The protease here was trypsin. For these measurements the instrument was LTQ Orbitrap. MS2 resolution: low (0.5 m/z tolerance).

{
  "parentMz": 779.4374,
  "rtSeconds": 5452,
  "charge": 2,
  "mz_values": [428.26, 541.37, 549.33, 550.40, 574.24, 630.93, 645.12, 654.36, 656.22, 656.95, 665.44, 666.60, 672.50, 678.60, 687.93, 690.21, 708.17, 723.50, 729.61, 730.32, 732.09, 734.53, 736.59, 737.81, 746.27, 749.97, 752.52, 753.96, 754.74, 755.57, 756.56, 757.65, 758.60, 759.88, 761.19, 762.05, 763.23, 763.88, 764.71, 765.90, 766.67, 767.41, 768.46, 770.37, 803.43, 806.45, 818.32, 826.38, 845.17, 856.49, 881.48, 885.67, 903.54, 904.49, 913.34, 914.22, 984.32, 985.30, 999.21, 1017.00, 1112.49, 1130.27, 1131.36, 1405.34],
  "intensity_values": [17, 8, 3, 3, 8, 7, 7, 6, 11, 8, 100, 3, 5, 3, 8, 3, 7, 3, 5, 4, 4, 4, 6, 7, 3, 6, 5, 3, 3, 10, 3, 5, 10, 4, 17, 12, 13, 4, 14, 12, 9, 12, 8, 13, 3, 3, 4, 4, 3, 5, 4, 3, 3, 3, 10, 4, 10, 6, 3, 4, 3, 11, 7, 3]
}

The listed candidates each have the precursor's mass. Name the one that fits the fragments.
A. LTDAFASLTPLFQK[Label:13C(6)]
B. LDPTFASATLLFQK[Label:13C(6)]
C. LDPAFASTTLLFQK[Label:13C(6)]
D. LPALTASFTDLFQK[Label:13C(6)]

LDPTFASATLLFQK[Label:13C(6)], labeled B.

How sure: very high, 99%
Peak identities: 428.26 is y3; 541.37 is y4; 574.24 is b5; 645.12 is b6; 654.36 is y5; 656.22 is y12-H2O 2+; 665.44 is y12 2+; 732.09 is b7; 755.57 is y6; 756.56 is y6 isotope; 770.37 is precursor-H2O 2+; 826.38 is y7; 913.34 is y8; 914.22 is y8 isotope; 984.32 is y9; 985.30 is y9 isotope; 999.21 is b10-H2O; 1112.49 is b11-H2O; 1130.27 is b11